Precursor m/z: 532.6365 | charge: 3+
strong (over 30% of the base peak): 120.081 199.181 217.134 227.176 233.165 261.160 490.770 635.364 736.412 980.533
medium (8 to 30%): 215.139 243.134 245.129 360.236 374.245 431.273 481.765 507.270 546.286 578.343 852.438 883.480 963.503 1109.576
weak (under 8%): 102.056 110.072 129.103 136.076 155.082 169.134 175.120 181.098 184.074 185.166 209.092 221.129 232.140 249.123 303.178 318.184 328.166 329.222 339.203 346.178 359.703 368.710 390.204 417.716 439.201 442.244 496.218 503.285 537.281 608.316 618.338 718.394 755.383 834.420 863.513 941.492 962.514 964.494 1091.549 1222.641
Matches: {"ILFLEPFTGFAGRK": 0.99}
Molecular formula: C78H118N18O18
Monoisotopic mass: 1594.8871 Da
Precursor error: +0.3 ppm
Share of listed intensity explained: 87%
Bond coverage: 10 of 13
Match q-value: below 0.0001
From protein: ABM domain-containing protein (NCU07808, Q7S1C0)
Protein positions: 93-106
Protein's organism: Neurospora crassa
Neutral mass: 1594.888 Da
Marked peaks: 360.24: y3+; 431.27: y4+; 578.34: y5+; 635.36: y6+; 318.18: y6++; 736.41: y7+; 368.71: y7++; 883.48: y8+; 442.24: y8++; 980.53: y9+; 490.77: y9++; 1109.58: y10+; 227.18: b2+; 374.25: b3+; 129.10: y1-H2O+; 618.34: y6-NH3+; 718.39: y7-H2O+; 359.70: y7-H2O++; 962.51: y9-H2O+; 963.50: y9-NH3+; 481.77: y9-H2O++; 546.29: y10-H2O++; 199.18: a2+; 215.14: int LE-CO; 217.13: int PF-CO; 221.13: int FT-CO; 233.17: int LF-CO; 243.13: int LE; 245.13: int PF; 249.12: int FT; 261.16: int LF; 328.17: int PFT-H2O; 346.18: int PFT; 390.20: int FLE; 503.29: int LFLE; 102.06: imm(E); 120.08: imm(F)

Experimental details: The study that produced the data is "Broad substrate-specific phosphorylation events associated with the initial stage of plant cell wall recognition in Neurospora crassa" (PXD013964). Source species: Neurospora crassa. Conditions of this sample: strain: FGSC 2489; genotype: wild type; medium: Vogel's salts, pre-grown on 2% sucrose; treatment: D-xylose; dose: 2 mM; time: 2 minute. Protein cleavage by trypsin. Run on Q Exactive.